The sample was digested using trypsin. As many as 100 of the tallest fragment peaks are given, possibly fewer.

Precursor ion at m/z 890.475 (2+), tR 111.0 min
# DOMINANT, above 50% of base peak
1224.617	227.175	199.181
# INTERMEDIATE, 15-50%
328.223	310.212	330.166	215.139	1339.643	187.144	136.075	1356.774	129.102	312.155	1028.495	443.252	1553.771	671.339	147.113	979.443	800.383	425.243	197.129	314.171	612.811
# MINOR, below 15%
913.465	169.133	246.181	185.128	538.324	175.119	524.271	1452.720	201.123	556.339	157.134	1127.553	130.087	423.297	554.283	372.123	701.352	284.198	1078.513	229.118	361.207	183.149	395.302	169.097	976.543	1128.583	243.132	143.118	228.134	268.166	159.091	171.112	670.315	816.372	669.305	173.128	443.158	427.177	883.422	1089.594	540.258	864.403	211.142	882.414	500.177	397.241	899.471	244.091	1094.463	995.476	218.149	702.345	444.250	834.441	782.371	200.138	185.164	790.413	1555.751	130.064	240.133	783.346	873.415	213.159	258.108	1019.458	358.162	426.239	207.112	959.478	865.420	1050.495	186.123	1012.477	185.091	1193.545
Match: ILTLDPVDIEFYDVK [very high]
Calculated monoisotopic mass: 1778.9342 Da
Explained intensity: 70%
Cleavages seen: 13 of 14
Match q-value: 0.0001
Precursor neutral mass: 1778.935 Da
Stretches of unproven order: none
Peak assignments: y1-H2O at 129.102, y1-NH3 at 130.087, imm(Y) at 136.075, y1 at 147.113, internal PV-CO at 169.133, internal LT-CO at 187.144, internal PV at 197.129, a2 at 199.181, internal LD-CO at 201.123, internal LT at 215.139, b2 at 227.175, internal LD at 229.118, internal IE at 243.132, y2 at 246.181, b3-H2O at 310.212, internal DPV at 312.155, b3 at 328.223, internal TLD at 330.166, internal DIE at 358.162, y3 at 361.207, b4-H2O at 423.297, internal LDPV at 425.243, internal LTLD at 443.252, y4 at 524.271, b5-H2O at 538.324, internal PVDIE at 554.283, b5 at 556.339, y10^2+ at 612.811, y5 at 671.339, internal PVDIEF at 701.352, y6-H2O at 782.371, y6 at 800.383, y7 at 913.465, y8 at 1028.495, y9 at 1127.553, y10 at 1224.617, y11 at 1339.643, y12 at 1452.720, y13 at 1553.771